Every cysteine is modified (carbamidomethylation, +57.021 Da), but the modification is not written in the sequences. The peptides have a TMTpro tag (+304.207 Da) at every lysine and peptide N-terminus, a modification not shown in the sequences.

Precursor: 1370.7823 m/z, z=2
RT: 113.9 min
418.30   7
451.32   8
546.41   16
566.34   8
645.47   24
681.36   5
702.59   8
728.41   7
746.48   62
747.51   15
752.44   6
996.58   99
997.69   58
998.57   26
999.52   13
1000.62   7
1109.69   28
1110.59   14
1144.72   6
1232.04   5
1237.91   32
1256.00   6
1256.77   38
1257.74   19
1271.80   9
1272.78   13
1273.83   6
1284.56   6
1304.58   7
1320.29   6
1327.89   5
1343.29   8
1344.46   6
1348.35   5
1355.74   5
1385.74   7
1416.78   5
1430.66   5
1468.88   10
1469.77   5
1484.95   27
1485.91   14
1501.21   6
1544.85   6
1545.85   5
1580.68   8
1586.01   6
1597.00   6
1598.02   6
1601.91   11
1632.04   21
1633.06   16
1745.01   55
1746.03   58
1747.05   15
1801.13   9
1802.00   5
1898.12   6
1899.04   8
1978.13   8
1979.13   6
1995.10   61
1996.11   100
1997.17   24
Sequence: IQVTPPGFQLVFLPFADDK - 99%
Calculated mass: 2739.5497 Da; Error: +0.1 ppm; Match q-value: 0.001; Taxon: Homo sapiens
Ion assignments:
451.32,y1
566.34,y2
681.36,y3
752.44,y4
996.58,y6
1109.69,y7
1256.77,y8
1355.74,y9
1468.88,y10
1597.00,y11
1801.13,y13
1898.12,y14
1995.10,y15
418.30,b1
546.41,b2
645.47,b3
746.48,b4
1144.72,b8
1272.78,b9
1385.74,b10
1484.95,b11
1632.04,b12
1745.01,b13
1978.13,y15-NH3
728.41,b4-H2O
747.51,b4 13C
1110.59,y7 13C
1257.74,y8 13C
1273.83,b9 13C
1469.77,y10 13C
1485.91,b11 13C
1598.02,y11 13C
1633.06,b12 13C
1746.03,b13 13C
1802.00,y13 13C
1899.04,y14 13C
1979.13,y15-NH3 13C

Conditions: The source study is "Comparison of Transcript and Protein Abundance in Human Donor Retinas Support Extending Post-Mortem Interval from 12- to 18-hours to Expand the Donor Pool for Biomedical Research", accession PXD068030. This sample is of Homo sapiens origin. Conditions of this sample: material: retina (macular punch inferior to fovea); mixed in multiplex: post-mortem interval 12 h and 18 h, 7 donors; fraction: high pH fraction 40% acetonitrile. Enzymatic digestion was performed using trypsin. Fragment spectra were generated by CID and measured on Orbitrap Eclipse. Fragment m/z values are accurate only to about 0.5.